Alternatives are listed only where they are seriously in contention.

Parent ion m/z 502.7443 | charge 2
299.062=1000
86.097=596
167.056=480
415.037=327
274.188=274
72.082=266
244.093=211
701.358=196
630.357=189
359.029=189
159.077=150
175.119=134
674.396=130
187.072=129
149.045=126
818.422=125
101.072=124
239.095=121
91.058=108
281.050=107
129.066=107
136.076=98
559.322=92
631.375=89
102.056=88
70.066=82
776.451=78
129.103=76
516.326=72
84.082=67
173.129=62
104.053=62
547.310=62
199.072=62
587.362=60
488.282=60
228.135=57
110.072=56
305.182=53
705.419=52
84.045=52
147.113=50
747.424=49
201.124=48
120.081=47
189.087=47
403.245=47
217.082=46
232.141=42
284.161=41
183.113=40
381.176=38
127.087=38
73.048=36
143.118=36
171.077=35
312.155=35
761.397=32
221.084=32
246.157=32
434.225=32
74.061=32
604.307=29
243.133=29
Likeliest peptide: DAGMAAVDVR
Estimated probability: 99%
Alternative assignments: none
PTMs: none
Formula: C40H69N13O15S
Calculated mass: 1003.4757 Da
Precursor error: -1.6 ppm
Cleavages seen: 7 of 9
Order not fixed by the main ion series: D1-A2, V7-D8
Ions assigned:
ion	m/z
y2	274.188
V immonium	72.082
b3	244.093
y6	630.357
a2	159.077
y1	175.119
b2	187.072
y8	818.422
y5	559.322
M immonium	104.053
y4	488.282
y7	761.397

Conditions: The analysed material came from Enterobacter cloacae. The sample: strain: ATCC 23355; material: cell lysate; extract: streptavidin enrichment of click-labelled proteins. The digesting enzyme was trypsin. The spectra were recorded on Q Exactive Plus. Charge deconvolution was applied to those fragments whose charge was readable.